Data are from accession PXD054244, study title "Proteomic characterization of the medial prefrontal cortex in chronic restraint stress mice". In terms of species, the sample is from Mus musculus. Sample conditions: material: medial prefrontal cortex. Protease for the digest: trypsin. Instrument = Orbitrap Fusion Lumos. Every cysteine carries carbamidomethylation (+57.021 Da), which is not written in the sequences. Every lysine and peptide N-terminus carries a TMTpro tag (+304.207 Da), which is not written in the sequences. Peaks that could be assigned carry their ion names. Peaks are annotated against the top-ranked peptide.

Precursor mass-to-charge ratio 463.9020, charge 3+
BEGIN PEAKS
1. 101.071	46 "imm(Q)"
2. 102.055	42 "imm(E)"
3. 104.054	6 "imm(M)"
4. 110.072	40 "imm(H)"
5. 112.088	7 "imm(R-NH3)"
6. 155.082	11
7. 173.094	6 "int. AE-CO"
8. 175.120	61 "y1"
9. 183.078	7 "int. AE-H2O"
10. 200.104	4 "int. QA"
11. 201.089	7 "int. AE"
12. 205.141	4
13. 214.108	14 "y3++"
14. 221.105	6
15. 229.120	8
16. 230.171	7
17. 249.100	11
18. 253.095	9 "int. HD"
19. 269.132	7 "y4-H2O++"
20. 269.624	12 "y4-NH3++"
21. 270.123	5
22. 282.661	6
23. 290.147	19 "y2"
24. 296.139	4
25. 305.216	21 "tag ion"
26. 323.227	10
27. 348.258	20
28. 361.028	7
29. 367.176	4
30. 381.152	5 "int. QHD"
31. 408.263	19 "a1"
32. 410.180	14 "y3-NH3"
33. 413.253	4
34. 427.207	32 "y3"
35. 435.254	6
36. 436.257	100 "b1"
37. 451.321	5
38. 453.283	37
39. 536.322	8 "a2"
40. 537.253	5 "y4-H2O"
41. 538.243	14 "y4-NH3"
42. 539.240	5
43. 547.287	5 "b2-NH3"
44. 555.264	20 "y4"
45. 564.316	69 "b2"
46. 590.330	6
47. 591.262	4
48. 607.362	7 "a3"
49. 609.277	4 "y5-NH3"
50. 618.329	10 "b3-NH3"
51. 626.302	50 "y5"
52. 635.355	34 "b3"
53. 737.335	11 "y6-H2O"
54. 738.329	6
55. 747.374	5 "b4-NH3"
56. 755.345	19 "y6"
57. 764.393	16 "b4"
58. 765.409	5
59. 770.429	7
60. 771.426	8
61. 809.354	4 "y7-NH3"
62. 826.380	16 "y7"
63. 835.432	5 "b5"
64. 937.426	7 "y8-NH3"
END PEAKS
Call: MQAEAQHDR (prob. 99%)
Intensity explained: 80%
Bond coverage: 8 of 8
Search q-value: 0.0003
Measured neutral mass: 1388.684 Da
Order not fixed by the main ion series: none